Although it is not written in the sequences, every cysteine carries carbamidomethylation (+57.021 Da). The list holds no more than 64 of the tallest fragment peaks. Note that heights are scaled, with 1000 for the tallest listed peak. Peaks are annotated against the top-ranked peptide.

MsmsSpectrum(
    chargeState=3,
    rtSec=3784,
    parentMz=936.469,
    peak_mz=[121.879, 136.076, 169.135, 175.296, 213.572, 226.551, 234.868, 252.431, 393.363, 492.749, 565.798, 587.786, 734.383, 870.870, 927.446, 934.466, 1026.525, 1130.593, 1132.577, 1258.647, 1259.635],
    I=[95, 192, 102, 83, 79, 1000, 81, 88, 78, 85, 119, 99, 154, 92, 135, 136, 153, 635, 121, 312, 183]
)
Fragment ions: {"y(6)": 734.383, "y(8) +AE": 934.466, "y(10) +PV": 1130.593, "y(10)^2": 565.798, "y(12) +GA": 1258.647, "b(10)": 1026.525, "immonium Y": 136.076}
Candidate: QVIASQDNAVYTTSAGAPVAEPYAVQ(deam)R (prob. 55%)

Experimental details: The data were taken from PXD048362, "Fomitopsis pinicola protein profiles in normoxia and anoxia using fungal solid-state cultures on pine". The material is from Fomitopsis pinicola. Proteins were digested with trypsin. These spectra were measured on Orbitrap Exploris 480.